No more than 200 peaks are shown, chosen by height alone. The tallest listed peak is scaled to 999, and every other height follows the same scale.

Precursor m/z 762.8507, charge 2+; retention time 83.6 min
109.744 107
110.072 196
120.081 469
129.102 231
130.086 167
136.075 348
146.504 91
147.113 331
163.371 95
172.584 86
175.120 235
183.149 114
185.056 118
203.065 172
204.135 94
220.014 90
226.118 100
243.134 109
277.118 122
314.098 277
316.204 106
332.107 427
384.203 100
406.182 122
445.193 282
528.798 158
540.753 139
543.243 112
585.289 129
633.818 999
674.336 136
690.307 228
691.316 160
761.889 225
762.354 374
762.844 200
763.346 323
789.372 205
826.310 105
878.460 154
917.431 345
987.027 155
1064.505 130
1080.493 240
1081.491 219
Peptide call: DSELYQVFHAC[Carbamidomethyl]R
How sure: 99%
Formula: C66H97N19O21S | Theoretical neutral mass: 1523.6827 Da | Error: +2.7 ppm | Explained intensity: 54% | Bonds covered: 9 of 11 | Source protein: Dihydropyrimidinase-related protein 5 (Dpysl5, Q9EQF6) | Organism: Mus musculus
Peak assignments: 110.07 immonium H, 120.08 immonium F, 136.08 immonium Y, 175.12 y(1), 185.06 b(2)-18, 203.07 b(2), 243.13 internal EL, 314.10 b(3)-18, 332.11 b(3), 384.20 internal VFH, 406.18 y(3), 445.19 b(4), 540.75 y(8)^2, 543.24 y(4), 690.31 y(5), 691.32 y(5)+i, 762.84 parent^2, 763.35 parent^2+i, 789.37 y(6), 917.43 y(7), 1080.49 y(8), 1081.49 y(8)+i

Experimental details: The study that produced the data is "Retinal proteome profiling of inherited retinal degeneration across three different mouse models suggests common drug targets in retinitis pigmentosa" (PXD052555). The sample material stems from Mus musculus. Conditions of this sample: material: retina; genotype: wild type; health: healthy; time: postnatal day 38; setting: dark rearing to postnatal day 28, then cyclic light rearing for 9 days; sex: female. Proteins were subjected to digestion with trypsin. MS/MS on Q Exactive, fragmentation by HCD.